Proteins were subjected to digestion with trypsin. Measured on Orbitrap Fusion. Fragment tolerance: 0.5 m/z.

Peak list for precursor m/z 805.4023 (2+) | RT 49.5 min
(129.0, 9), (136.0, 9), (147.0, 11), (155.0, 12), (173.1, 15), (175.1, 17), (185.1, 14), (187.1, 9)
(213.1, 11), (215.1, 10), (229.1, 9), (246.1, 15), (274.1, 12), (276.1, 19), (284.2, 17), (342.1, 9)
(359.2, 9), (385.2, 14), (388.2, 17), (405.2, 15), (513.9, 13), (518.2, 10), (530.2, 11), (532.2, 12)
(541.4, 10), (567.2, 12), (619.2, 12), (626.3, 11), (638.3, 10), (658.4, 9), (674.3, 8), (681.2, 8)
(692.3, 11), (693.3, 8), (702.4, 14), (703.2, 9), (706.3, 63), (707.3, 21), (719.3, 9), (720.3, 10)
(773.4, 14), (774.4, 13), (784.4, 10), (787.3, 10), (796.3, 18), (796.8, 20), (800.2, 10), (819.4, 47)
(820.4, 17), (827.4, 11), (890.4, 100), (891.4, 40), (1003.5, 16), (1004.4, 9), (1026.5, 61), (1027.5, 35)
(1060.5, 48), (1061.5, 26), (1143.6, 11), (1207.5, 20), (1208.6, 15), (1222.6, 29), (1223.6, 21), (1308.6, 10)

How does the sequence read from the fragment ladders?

Precursor m/z 805.4023, charge 2+, neutral mass 1608.790 Da.

y ladder as read from the C-terminus, with water plus a proton (19.018) as the base:
y1 175.1: +156.1 = R
y2 276.1: +101.0 = T
y3 405.2: +129.1 = E
y4 518.2: +113.0 = L/I
y6 706.3: +188.1 = a gap (could be G + M, or S + T, in either order)
y7 819.4: +113.1 = L/I
y8 890.4: +71.0 = A
y9 1003.5: +113.1 = L/I
y10 1060.5: +57.0 = G
y11 1207.5: +147.0 = perhaps F, or M(+15.99)
y12 1308.6: +101.1 = T
From the last y ion to the intact peptide (MH+): 301.2 = a gap (could be D + W, in either order)

b series, N-terminal residue first, counted from a proton (1.007):
b2 173.1: +172.1 = a gap (could be A + T, or D + G, in either order)
b? 720.3: +547.2 = a gap of unknown composition

From b 173.1, y 1308.6 and the neutral mass: 129.1 = E

So far the sequence reads <gap 172.1>ET<gap 147.0>GLAL<gap 188.1>LETR, with masses in place of the unread parts. Read L as L or I.

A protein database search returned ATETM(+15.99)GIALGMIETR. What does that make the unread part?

172.1 = AT (calculated 172.085)
147.0 = M(+15.99) (calculated 147.035)
188.1 = GM (calculated 188.062)
Peptide mass: 1608.785 Da (calculated).

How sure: very strong
Matched peaks: 175.1 y1; 276.1 y2; 405.2 y3; 518.2 y4; 706.3 y6; 819.4 y7; 890.4 y8; 1003.5 y9; 1060.5 y10; 1207.5 y11; 1308.6 y12; 719.3 y13++; 173.1 b2; 720.3 b7; 388.2 y3-NH3; 155.0 b2-H2O; 284.2 b3-H2O; 385.2 b4-H2O; 532.2 b5-H2O; 702.4 b7-H2O; 773.4 b8-H2O; 274.1 a3; 692.3 a7; 796.3 prec-H2O++; 707.3 y6 iso1; 820.4 y7 iso1; 891.4 y8 iso1; 1004.4 y9 iso1; 1061.5 y10 iso1; 1208.6 y11 iso1